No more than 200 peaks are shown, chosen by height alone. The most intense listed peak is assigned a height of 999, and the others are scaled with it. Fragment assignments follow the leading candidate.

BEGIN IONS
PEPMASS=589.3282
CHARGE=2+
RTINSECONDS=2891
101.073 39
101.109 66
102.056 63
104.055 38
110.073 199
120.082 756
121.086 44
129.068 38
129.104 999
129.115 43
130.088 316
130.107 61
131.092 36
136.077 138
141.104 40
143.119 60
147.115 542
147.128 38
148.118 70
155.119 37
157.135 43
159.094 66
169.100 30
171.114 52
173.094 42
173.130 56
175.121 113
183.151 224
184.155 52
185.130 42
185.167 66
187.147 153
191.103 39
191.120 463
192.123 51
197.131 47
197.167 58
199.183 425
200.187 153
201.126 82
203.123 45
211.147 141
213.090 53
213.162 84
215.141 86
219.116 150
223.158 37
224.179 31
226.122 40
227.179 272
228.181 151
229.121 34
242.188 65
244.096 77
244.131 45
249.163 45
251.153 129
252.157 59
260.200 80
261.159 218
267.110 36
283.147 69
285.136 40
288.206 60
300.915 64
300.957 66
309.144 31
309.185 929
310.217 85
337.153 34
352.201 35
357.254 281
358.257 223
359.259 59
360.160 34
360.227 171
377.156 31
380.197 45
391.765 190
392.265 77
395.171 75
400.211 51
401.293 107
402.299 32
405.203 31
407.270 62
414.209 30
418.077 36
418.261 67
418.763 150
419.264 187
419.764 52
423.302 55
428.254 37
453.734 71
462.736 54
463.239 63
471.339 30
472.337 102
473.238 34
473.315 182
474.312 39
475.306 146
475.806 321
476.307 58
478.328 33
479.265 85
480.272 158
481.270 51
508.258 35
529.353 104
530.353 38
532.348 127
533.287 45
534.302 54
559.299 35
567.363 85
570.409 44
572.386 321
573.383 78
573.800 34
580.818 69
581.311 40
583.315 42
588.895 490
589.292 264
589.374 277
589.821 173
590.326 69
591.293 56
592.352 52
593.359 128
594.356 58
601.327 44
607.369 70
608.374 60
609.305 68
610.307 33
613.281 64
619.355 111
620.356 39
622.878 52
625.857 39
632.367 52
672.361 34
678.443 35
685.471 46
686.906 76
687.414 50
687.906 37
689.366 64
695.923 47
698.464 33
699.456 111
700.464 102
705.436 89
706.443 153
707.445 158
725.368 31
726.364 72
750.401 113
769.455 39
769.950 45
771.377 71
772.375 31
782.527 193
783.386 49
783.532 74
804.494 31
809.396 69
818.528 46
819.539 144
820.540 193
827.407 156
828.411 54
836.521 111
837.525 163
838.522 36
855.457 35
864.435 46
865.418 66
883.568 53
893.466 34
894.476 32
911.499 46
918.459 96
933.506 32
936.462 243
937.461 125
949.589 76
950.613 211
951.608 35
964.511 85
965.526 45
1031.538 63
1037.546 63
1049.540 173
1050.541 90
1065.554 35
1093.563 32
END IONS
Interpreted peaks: y_1 = 147.115, y_2 = 260.200, y_3 = 407.270, y_5 = 619.355, y_6 = 750.401, y_7 = 865.418, y_8 = 936.462, y_9 = 1049.540, b_2 = 242.188, b_4 = 428.254, b_5 = 559.299, b_7 = 771.377, b_8 = 918.459, b_9 = 1031.538, y_1-H2O = 129.104, y_1-NH3 = 130.088, b_2-H2O = 224.179, a_1 = 101.109, p-NH3(2+) = 580.818, imm M = 104.055, imm F = 120.082, imm F isotope = 121.086, y_1-H2O isotope = 130.107, y_1-NH3 isotope = 131.092, y_1 isotope = 148.118, y_5 isotope = 620.356, b_7 isotope = 772.375, y_8 isotope = 937.461, y_9 isotope = 1050.541
Top hit: KLADMPDFIK
Confidence in the match: confident
Elemental formula: C54H88N12O15S; Monoisotopic mass: 1176.6213 Da; Bond coverage: 8 of 9; Protein: 3-dehydroquinate synthase (aroB, A0AB35G176); Neutral mass: 1176.642 Da; Residues whose order the peaks leave open: P6-D7

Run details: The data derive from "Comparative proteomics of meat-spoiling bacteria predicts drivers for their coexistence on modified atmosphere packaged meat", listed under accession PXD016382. Digestion protease: trypsin. The spectra come from Q Exactive HF-X, and fragmentation was by HCD.